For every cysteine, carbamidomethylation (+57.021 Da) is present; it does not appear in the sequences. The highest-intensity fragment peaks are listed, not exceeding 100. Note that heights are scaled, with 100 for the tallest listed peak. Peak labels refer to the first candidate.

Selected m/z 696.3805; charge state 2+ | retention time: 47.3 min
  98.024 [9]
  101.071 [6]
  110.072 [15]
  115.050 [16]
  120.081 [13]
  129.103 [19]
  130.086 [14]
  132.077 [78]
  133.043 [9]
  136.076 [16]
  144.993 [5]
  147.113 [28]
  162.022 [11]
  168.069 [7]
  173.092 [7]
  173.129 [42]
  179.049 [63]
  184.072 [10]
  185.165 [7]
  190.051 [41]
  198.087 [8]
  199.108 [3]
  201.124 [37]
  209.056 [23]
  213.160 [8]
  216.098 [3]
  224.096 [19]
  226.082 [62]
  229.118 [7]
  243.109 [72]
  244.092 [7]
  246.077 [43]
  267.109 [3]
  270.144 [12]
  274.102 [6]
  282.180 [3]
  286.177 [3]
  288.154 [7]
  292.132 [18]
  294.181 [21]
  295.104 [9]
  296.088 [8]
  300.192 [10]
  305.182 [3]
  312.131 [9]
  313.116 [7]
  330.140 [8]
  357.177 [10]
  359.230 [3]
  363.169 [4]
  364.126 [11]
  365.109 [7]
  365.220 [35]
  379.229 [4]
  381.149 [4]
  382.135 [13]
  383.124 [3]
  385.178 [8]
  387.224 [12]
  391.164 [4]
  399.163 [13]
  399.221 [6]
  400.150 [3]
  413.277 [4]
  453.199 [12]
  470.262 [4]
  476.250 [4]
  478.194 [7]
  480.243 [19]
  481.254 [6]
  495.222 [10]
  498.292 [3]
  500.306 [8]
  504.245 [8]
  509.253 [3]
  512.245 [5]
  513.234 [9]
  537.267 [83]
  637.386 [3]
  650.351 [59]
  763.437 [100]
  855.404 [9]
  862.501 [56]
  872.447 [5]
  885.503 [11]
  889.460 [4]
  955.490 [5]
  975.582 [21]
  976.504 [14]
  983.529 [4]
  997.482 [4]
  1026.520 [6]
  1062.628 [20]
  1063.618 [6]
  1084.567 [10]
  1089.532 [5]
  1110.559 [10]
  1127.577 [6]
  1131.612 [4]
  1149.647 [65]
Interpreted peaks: y1 = 147.113; y2 = 294.181; y3 = 365.220; y4 = 480.243; y5 = 537.267; y6 = 650.351; y7 = 763.437; y8 = 862.501; y9 = 975.582; y10 = 1062.628; y11 = 1149.647; b2 = 243.109; b3 = 330.140; y1-H2O = 129.103; y1-NH3 = 130.086; b2-NH3 = 226.082; b3-H2O = 312.131; b3-NH3 = 313.116; b4-H2O = 399.163; b4-NH3 = 400.150; b5-H2O = 512.245; b5-NH3 = 513.234; int. SL-CO = 173.129; int. LV-CO = 185.165; int. QS-H2O = 198.087; int. SL = 201.124; int. LV = 213.160; int. QS = 216.098; int. GDA = 244.092; int. SSL-H2O = 270.144; int. SLV-H2O = 282.180; int. SSL = 288.154; int. SLV = 300.192; int. IGDA = 357.177; int. SSLV = 387.224; int. GDAF = 391.164; int. LIGD = 399.221; int. SLVL = 413.277; imm(Q) = 101.071; imm(F) = 120.081
Proposed sequence: NQSSLVLIGDAFK 0.99
Mass error: +0.6 ppm; Share of listed intensity explained: 58%; Protein: Myomesin 2 (Myom2, Q14BI5); Species: Mus musculus; Order not shown by the fragments: N1-Q2

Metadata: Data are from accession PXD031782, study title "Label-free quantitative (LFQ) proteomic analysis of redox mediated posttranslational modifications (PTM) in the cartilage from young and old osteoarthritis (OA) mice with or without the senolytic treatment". Sample species: Mus musculus. The sample: strain: C57BL/6; material: knee joint cartilage; health: osteoarthritis (anterior cruciate ligament transection). Peptides were produced with trypsin as the protease. The mass spectrometer was Q Exactive HF.